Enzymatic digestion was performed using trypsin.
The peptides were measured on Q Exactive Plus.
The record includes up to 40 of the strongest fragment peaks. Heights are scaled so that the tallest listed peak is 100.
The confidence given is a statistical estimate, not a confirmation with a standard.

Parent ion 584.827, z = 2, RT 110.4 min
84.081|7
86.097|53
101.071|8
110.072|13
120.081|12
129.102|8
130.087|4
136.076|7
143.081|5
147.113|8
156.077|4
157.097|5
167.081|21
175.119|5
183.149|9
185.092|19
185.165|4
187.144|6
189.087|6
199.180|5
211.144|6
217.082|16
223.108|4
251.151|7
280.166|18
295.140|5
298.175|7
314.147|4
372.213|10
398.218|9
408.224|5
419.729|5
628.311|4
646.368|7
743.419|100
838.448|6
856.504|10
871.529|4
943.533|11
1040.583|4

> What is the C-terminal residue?
The residue is arginine (R).

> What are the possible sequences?
GAPSLPGFLGPR
Assignment confidence: high
Other contenders: none close

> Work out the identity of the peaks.
| m/z | ion |
|---|---|
| 175.119 | y1 |
| 646.368 | y6 |
| 743.419 | y7 |
| 372.213 | y7++ |
| 856.504 | y8 |
| 943.533 | y9 |
| 1040.583 | y10 |
| 295.140 | b4-H2O |
| 408.224 | b5-H2O |
| 101.071 | a2 |
| 157.097 | internal-PS-CO |
| 167.081 | internal-PS-H2O |
| 183.149 | internal-LP-CO |
| 185.092 | internal-PS |
| 211.144 | internal-LP |
| 280.166 | internal-PSL-H2O |
| 298.175 | internal-PSL |
| 86.097 | L/I immonium |
| 120.081 | F immonium |

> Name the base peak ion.
The peak at m/z 743.419 is y7: the last 7 residues (PGFLGPR), charge 1+.

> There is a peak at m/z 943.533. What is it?
The peak at m/z 943.533 is y9: the last 9 residues (SLPGFLGPR), charge 1+.

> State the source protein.
Leucine zipper putative tumor suppressor 2 (Lzts2, Q91YU6), residues 157 to 168.